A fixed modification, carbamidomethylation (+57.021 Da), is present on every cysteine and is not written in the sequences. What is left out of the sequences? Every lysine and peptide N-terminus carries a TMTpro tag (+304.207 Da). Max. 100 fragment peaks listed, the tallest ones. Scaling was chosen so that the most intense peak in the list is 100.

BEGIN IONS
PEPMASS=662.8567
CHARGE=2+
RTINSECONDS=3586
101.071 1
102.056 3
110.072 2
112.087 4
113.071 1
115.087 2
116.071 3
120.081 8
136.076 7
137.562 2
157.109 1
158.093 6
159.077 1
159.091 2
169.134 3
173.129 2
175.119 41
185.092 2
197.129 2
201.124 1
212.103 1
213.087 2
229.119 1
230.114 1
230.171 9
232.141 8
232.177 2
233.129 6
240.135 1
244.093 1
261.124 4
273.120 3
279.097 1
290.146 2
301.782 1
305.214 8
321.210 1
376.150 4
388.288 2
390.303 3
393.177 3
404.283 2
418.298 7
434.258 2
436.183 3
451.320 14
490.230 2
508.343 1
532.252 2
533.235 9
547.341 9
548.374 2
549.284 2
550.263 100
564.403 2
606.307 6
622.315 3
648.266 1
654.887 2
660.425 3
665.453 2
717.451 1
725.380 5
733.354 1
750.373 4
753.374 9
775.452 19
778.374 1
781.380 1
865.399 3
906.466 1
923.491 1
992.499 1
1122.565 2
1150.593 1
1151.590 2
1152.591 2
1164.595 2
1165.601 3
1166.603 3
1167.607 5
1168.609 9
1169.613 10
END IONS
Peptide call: LEIDPYDR - confident
Modifications: only the fixed ones
Error: -0.5 ppm
Cleavages seen: 6 of 7
Source protein: Photosystem I assembly protein Ycf3 (ycf3, P61843)
Protein positions: 64-71
Protein's organism: Arabidopsis thaliana
Precursor neutral mass: 1323.699 Da
Order not fixed by the main ion series: P5-Y6
Identified fragments: y(1) = 175.119; y(2) = 290.146; y(4) = 550.263; y(6) = 778.374; b(1) = 418.298; b(2) = 547.341; b(3) = 660.425; b(4) = 775.452; b(7) = 1150.593; y(1)-H2O = 157.109; y(1)-NH3 = 158.093; y(2)-NH3 = 273.120; y(3)-NH3 = 436.183; y(4)-H2O = 532.252; y(4)-NH3 = 533.235; y(5)-NH3 = 648.266; a(1) = 390.303; internal DP-CO = 185.092; internal ID-CO = 201.124; internal DP = 213.087; internal ID = 229.119; internal PY-CO = 233.129; internal PY = 261.124; internal YD = 279.097; internal DPY = 376.150; immonium E = 102.056; immonium R-NH3 = 112.087; immonium Y = 136.076; tag ion = 305.214

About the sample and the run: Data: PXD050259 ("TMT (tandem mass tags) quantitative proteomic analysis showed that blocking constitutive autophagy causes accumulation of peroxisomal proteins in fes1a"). Sampled organism(s): Arabidopsis thaliana. Proteins were proteolysed with trypsin. Tandem mass spectra were obtained on Q Exactive HF by means of HCD fragmentation.